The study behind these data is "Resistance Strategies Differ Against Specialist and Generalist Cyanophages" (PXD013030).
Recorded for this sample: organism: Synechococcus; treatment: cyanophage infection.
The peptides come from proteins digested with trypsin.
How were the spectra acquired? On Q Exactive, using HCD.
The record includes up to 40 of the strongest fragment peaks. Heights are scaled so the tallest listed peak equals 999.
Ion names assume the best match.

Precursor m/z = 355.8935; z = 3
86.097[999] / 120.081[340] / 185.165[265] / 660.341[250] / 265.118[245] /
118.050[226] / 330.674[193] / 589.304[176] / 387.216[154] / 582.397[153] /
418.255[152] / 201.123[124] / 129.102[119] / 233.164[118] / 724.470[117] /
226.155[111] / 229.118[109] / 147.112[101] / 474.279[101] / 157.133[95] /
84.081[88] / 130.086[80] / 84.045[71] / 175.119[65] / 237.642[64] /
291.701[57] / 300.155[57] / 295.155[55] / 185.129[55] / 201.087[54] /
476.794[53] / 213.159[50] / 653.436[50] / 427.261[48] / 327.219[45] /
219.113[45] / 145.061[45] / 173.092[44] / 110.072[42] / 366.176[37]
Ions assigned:
imm(E-H2O): 84.05
imm(K-NH3): 84.08
imm(L/I): 86.10
y1-H2O: 129.10
y1-NH3: 130.09
y1: 147.11
int. EA-CO: 173.09
a2: 185.17
int. EA: 201.09
int. VE-CO: 201.12
b2: 213.16
int. PK: 226.16
int. VE: 229.12
y5²⁺: 291.70
int. VEA: 300.16
y6²⁺: 327.22
y8-H2O²⁺: 418.26
y8²⁺: 427.26
y9²⁺: 476.79
y5: 582.40
y6: 653.44
y7: 724.47
Putative peptide: LVEAAPKPIK (99%)
Molecular formula: C50H88N12O13 | Monoisotopic mass: 1064.6594 Da | Matched intensity: 56% | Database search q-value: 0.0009 | Residues the ladder does not order: P6-I9